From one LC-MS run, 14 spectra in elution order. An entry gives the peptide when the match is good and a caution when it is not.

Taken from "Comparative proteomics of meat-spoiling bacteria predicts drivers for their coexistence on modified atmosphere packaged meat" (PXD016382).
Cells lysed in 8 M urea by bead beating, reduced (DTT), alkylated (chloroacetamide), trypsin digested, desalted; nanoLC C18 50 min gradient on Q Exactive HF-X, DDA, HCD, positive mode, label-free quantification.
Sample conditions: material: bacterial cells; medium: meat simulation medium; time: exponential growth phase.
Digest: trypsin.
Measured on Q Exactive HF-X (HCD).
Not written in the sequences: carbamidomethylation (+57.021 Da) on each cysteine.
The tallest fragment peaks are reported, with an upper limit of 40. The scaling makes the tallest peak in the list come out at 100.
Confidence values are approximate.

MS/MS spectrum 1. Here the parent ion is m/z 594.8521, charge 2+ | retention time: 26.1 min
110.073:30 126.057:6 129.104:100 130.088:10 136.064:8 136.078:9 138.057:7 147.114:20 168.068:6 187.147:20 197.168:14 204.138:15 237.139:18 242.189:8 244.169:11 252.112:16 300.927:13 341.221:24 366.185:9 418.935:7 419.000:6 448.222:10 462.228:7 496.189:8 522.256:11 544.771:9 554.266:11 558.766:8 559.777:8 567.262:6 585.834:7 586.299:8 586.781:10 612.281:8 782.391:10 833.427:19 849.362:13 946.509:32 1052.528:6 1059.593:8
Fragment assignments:
y1-H2O: 129.104
y1-NH3: 130.088
y1: 147.114
y2: 204.138
b2: 242.189
precursor-NH3 2+: 585.834
y8: 833.427
y9: 946.509
y10: 1059.593
Call: KIISNNNSIGK with an M+1 precursor - 99%
Explained intensity: 40%
Stretches of unproven order: S4-I9

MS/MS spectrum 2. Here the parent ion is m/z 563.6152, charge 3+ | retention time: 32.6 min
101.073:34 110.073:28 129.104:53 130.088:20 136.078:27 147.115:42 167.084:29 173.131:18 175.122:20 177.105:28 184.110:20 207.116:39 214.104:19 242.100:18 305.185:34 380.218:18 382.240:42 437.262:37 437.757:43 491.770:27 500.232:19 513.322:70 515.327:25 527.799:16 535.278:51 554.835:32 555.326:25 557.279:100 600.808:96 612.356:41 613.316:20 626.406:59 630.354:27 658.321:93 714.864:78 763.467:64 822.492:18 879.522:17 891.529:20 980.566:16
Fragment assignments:
imm(H): 110.073
y1: 175.122
b2-H2O: 242.100
y6 2+: 380.218
precursor-H2O 3+: 557.279
y5-H2O: 613.316
y11 2+: 658.321
y12 2+: 714.864
Call: CVLSNHMSKRDANR with an M+1 precursor - 65%

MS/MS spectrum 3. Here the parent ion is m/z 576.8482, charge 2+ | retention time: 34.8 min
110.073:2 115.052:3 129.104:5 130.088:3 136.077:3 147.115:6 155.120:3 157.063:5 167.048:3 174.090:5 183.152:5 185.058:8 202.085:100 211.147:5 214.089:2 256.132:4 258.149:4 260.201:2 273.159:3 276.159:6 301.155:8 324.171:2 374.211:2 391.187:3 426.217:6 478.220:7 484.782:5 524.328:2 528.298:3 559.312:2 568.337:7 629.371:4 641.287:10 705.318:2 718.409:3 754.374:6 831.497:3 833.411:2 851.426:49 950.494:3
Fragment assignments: no assignments
Call: unknown

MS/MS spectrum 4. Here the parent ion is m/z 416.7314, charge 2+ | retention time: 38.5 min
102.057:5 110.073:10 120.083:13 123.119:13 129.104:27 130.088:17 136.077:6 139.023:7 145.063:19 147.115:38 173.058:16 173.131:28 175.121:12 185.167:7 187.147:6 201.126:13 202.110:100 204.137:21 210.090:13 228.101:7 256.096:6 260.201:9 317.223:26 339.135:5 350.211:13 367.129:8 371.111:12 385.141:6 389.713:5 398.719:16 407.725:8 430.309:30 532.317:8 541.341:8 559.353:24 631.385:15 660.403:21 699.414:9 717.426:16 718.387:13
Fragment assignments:
imm(E): 102.057
y1-H2O: 129.104
y1-NH3: 130.088
a2: 145.063
y1: 147.115
b2: 173.058
b3-H2O: 256.096
y2: 260.201
y3: 317.223
y7-H2O 2+: 350.211
b4-H2O: 385.141
precursor-H2O 2+: 407.725
y4: 430.309
y5-H2O: 541.341
y5: 559.353
y6: 660.403
y7-H2O: 699.414
y7: 717.426
Call: N[Deamidated]GTELGLK - 99%
Explained intensity: 47%
Stretches of unproven order: none

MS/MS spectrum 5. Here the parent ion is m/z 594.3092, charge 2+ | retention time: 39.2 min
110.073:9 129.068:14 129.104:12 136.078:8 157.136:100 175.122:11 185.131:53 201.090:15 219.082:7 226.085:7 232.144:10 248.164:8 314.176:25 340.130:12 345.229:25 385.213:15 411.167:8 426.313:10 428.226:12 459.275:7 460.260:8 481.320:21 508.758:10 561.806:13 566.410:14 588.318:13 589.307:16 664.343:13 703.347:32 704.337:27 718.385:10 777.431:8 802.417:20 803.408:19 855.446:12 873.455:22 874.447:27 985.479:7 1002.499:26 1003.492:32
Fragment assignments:
y1: 175.122
y10 2+: 508.758
y6: 589.307
Call: GIPCVAVGGSNR with an M+1 precursor - 50%

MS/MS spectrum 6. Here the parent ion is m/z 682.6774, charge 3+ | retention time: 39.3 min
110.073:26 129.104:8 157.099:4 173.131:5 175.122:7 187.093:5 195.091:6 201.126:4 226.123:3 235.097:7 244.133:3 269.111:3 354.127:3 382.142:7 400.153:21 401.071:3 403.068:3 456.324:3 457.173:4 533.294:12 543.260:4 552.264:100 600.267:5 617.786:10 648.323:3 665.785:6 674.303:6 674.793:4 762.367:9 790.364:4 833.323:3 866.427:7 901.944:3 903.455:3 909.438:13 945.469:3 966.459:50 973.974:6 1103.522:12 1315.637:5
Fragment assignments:
a2: 129.104
b2: 157.099
y1: 175.122
b3-H2O: 226.123
b3: 244.133
y6: 790.364
y16 2+: 866.427
y17 2+: 901.944
y7: 903.455
y18 2+: 945.469
y19 2+: 973.974
y11: 1315.637
Call: VGSAGSGSKPSPMLDEEIER - 90%
Explained intensity: 14%
Stretches of unproven order: G5-K9, P10-M13, D15-E19

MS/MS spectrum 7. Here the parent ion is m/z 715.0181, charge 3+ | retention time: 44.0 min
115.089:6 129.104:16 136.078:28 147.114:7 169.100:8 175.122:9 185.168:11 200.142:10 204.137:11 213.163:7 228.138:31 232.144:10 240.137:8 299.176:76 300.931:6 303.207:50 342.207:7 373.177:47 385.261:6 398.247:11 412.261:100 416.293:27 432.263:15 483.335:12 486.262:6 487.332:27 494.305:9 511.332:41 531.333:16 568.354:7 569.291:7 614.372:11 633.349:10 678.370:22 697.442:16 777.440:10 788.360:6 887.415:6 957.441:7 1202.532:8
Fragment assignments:
imm(Y): 136.078
y1: 175.122
y2: 232.144
y4: 432.263
y5: 531.333
y6-CH4SO: 614.372
y6: 678.370
y7: 777.440
b7: 788.360
b8: 887.415
b11: 1202.532
Call: ANDKEETVEADYVM[Oxidation]VTVGR with an M+1 precursor - 90%
Explained intensity: 19%
Stretches of unproven order: A1-T7, E9-D11, T16-V17

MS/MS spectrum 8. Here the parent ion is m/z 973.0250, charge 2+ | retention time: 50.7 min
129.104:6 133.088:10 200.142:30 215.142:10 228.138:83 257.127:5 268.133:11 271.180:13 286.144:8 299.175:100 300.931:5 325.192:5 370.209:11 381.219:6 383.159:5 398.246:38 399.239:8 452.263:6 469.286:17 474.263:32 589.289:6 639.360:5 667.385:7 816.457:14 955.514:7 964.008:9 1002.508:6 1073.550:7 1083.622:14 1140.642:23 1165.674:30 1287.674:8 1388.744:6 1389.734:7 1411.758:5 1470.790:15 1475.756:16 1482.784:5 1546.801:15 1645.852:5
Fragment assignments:
a2: 200.142
internal TL: 215.142
b2: 228.138
internal PST-H2O: 268.133
a3: 271.180
internal PST: 286.144
b3: 299.175
internal GPGL: 325.192
b4-NH3: 381.219
b4: 398.246
b5: 469.286
y5: 474.263
y6: 589.289
b7-H2O: 639.360
y8: 816.457
precursor-NH3 2+: 964.008
y11: 1083.622
y12: 1140.642
y13: 1287.674
y15-CH4SO: 1411.758
b15: 1470.790
y15: 1475.756
y16: 1546.801
Call: NLAVASTM[Oxidation]GPGLKVDPSTLG with an M+1 precursor - 99%
Explained intensity: 78%
Stretches of unproven order: N1-L2, S6-T7, P10-L12, K13-V14, P16-G20

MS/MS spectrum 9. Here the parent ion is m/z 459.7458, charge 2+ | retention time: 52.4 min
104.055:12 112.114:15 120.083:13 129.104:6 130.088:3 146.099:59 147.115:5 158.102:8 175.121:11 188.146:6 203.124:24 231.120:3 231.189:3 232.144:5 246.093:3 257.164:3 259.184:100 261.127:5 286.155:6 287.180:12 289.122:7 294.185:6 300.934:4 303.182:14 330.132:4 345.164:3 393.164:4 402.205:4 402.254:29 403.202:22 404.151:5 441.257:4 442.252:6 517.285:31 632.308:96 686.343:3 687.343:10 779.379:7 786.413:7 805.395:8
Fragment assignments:
a1: 112.114
imm(F): 120.083
y1: 175.121
y2: 232.144
a2: 259.184
y3-NH3: 286.155
b2: 287.180
y3: 303.182
internal DDV: 330.132
b3: 402.205
y4: 402.254
y5: 517.285
y6: 632.308
b6: 687.343
y7: 779.379
Call: [Delta:H(2)C(2)]-LFDDVAGR - 80%

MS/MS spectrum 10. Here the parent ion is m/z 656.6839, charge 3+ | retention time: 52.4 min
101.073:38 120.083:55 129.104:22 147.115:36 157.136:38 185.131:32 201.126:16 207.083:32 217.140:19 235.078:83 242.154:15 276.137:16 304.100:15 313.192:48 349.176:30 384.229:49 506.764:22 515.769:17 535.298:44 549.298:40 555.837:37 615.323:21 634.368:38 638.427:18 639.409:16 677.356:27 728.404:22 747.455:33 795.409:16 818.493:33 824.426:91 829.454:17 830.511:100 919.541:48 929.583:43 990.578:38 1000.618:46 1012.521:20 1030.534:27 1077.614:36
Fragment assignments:
imm(Q): 101.073
imm(F): 120.083
y1-H2O: 129.104
y1: 147.115
y3: 349.176
b9-H2O 2+: 506.764
b9 2+: 515.769
y5: 549.298
b5: 615.323
y6: 677.356
b6: 728.404
y7: 824.426
b7: 829.454
b9-H2O: 1012.521
b9: 1030.534
Call: LTRDELTNSLFQTVSDK with an M+1 precursor - 99%
Explained intensity: 35%
Stretches of unproven order: L1-E5, N8-S9, T13-V14, S15-D16

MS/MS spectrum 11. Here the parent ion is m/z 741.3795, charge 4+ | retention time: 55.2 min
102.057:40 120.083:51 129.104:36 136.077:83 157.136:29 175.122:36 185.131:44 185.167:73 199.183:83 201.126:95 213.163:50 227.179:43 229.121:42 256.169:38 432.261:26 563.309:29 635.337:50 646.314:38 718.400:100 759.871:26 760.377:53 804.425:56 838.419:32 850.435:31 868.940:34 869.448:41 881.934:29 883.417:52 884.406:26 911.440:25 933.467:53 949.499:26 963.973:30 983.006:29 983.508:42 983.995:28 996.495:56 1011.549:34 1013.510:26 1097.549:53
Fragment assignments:
imm(E): 102.057
imm(F): 120.083
imm(Y): 136.077
y1: 175.122
a2: 185.167
internal VE-CO: 201.126
b2: 213.163
internal VE: 229.121
y5: 635.337
y12 2+: 718.400
y14 2+: 804.425
y15 2+: 868.940
y15 2+ iso1: 869.448
b8: 883.417
y16 2+: 933.467
y17 2+: 983.006
y17 2+ iso1: 983.508
b9: 996.495
y8: 1011.549
Call: VIFMDGGYIVEEGDPEVVFTKPEHPR with an M+2 precursor - 90%
Explained intensity: 58%
Stretches of unproven order: V1-I2, F3-Y8, G13-D14, P15-V18, F19-K21, P22-P25

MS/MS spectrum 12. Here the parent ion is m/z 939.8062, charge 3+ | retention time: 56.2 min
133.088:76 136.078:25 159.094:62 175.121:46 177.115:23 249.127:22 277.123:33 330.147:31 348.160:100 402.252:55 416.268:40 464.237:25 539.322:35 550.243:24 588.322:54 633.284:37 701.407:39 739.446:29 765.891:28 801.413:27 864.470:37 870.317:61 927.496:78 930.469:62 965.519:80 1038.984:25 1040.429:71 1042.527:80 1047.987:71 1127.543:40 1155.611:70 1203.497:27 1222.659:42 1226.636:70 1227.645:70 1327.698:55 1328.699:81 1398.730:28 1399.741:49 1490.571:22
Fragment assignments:
imm(Y): 136.078
y1: 175.121
y4: 416.268
y6: 588.322
y7: 701.407
y8: 864.470
y9: 965.519
y12: 1222.659
Call: QISNYQADMNVTEVGTVTYIGDGIAR with an M+2 precursor - 50%; else QISN[Deamidated]YQADMNVTEVGTVTYIGDGIAR with an M+1 precursor - 5%
Deamidation and a 13C precursor both add about 1 Da.

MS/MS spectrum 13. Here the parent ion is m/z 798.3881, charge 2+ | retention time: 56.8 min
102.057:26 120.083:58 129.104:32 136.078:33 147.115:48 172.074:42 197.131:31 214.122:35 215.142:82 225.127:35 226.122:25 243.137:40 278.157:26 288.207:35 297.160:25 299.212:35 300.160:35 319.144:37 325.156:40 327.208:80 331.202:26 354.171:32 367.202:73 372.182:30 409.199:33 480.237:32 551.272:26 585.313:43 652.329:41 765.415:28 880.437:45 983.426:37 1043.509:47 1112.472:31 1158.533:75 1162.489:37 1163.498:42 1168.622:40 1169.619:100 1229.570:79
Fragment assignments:
y1-H2O: 129.104
imm(Y): 136.078
y1: 147.115
a3: 226.122
y2: 278.157
internal IAD: 300.160
b4: 367.202
y3: 409.199
y4: 480.237
y5: 551.272
y6: 652.329
y7: 765.415
y8: 880.437
y9: 1043.509
y10: 1158.533
y11: 1229.570
Call: D[Dehydrated]GVIADYDITAAMMK - 85%
Explained intensity: 40%
Stretches of unproven order: D1-I4

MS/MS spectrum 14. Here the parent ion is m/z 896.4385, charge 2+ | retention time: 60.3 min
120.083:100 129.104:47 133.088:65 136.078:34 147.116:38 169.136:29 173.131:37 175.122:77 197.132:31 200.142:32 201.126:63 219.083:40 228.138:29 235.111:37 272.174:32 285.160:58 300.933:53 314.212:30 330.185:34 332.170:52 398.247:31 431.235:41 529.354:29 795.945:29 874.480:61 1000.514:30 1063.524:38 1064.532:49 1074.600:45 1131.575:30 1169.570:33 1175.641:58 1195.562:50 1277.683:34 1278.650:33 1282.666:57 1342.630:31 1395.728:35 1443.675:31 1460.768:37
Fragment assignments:
imm(F): 120.083
y1: 175.122
b2: 235.111
b3-H2O: 330.185
b4-H2O: 431.235
y4: 529.354
y8: 1063.524
y8 iso1: 1064.532
Call: FSLTFMEEEM[Oxidation]QLIR with an M+2 precursor - 30%; else FSLTFM[Oxidation]EEEMQLIR with an M+2 precursor - 10%
Localization is not certain.